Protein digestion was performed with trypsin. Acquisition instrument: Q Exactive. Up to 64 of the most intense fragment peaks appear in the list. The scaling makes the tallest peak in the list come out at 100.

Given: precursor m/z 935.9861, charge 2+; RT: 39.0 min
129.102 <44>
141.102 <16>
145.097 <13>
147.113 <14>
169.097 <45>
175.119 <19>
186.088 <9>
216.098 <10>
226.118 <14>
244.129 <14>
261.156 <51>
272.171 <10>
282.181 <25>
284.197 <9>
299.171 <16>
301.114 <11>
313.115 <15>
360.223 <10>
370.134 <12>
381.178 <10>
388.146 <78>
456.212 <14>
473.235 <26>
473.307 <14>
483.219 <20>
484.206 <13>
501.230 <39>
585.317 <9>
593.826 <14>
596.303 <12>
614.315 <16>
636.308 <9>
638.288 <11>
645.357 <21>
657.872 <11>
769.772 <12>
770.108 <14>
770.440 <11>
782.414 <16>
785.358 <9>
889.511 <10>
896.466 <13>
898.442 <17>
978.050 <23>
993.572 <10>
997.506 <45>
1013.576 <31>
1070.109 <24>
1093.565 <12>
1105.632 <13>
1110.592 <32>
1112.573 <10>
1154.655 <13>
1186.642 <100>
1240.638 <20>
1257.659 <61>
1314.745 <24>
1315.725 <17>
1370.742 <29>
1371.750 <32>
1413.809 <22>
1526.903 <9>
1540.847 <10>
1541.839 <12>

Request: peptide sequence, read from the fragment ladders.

Converting the precursor at m/z 935.9861 (2+) to neutral mass gives 1869.958 Da.

Series: y; read from: C-terminus; start: water plus a proton (19.018):
y1 147.113: +128.095 = K
y2 261.156: +114.043 = N
y3 360.223: +99.067 = V
y4 473.307: +113.084 = L/I
y6 645.357: +172.050 = a mass that would fit D + G
y7 782.414: +137.057 = H
y8 896.466: +114.052 = N
y9 997.506: +101.040 = T
y10 1110.592: +113.086 = L/I
y11 1257.659: +147.067 = F
y12 1370.742: +113.083 = L/I
y14 1540.847: +170.105 = a mass that would fit A + V, or G + L/I
Delta (MH+ - last y): 330.12 = an unresolved gap

Stepping through the b ions from the N-terminus, beginning from a proton (1.007):
b(n) 388.146: +387.139 = an unresolved gap
b(n) 501.230: +113.084 = L/I
b(n) 614.315: +113.085 = L/I

Between the cleavages of b 388.146 and y 1540.847, by the precursor mass: 57.02 = G

The steps fix <gap 330.12>GLLFLTNH<gap 172.050>LVNK, where a mass stands for residues that they leave open. Any L could be I.

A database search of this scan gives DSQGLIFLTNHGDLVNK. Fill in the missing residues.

330.12: DSQ, 330.118 by calculation
172.050: GD, 172.048 by calculation
The peptide's calculated mass is 1869.958 Da.

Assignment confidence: 99%
Interpreted peaks:
147.11 y1
261.16 y2
360.22 y3
473.31 y4
645.36 y6
782.41 y7
896.47 y8
997.51 y9
1110.59 y10
1257.66 y11
1370.74 y12
1540.85 y14
388.15 b4
501.23 b5
614.32 b6
129.10 y1-H2O
244.13 y2-NH3
1093.57 y10-NH3
1240.64 y11-NH3
313.12 b3-H2O
370.13 b4-H2O
483.22 b5-H2O
484.21 b5-NH3
596.30 b6-H2O
473.24 a5
186.09 internal QG
216.10 internal SQ
284.20 internal GLI
299.17 internal QGL
1371.75 y12 M+1
1541.84 y14 M+1